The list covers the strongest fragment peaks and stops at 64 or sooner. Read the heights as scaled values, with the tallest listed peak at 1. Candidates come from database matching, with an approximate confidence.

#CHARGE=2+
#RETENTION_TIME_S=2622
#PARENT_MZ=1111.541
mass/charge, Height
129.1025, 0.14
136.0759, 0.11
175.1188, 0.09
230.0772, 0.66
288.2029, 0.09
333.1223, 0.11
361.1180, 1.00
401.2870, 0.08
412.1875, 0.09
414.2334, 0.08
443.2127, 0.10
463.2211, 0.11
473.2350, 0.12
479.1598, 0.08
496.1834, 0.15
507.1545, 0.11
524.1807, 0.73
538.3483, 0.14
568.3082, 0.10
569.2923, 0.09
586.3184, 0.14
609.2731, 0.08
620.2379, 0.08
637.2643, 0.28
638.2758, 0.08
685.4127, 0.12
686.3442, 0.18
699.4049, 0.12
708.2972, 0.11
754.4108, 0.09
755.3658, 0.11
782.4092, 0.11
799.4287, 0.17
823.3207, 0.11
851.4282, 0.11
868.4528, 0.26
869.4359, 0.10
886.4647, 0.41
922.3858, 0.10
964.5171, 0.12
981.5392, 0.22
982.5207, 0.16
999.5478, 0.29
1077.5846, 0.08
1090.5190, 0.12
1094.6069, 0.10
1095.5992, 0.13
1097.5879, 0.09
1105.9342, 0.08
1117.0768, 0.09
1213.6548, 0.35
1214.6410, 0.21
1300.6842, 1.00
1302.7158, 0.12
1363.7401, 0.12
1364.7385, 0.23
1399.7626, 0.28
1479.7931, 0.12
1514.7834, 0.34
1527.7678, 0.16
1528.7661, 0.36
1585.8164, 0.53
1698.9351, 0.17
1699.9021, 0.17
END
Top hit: DNMYIADVSTPAQMFHILR
Certainty: confident, 99%
Close rivals: none in contention
Modifications: none | Bonds covered: 13 of 18 | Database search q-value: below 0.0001 | Source protein: oxoglutarate dehydrogenase (succinyl-transferring) (Celly_1820, F0RC09) | Protein positions: 731-749 | Species: Cellulophaga lytica | Residues whose order the peaks leave open: D1-N2, T10-M14
Interpreted peaks: Imm-Y (136.0759); y1 (175.1188); b2 (230.0772); y2 (288.2029); a3 (333.1223); b3 (361.1180); y3 (401.2870); internal YIAD (463.2211); a4 (496.1834); b4-17 (507.1545); b4 (524.1807); y4 (538.3483); a5 (609.2731); b5-17 (620.2379); b5 (637.2643); y5 (685.4127); b6 (708.2972); y6-17 (799.4287); y10 (1213.6548); y11 (1300.6842); y12 (1399.7626); y13 (1514.7834); y14 (1585.8164)

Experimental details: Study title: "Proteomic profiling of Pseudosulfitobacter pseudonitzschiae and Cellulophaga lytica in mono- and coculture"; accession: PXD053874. Organisms in this study: Cellulophaga lytica and Pseudosulfitobacter pseudonitzschiae. Conditions of this sample: material: cells from agar colonies; medium: RMAR agar (1.2% agar). Cleaved with trypsin. The instrument in this experiment was Orbitrap Exploris 480; ions were fragmented by HCD.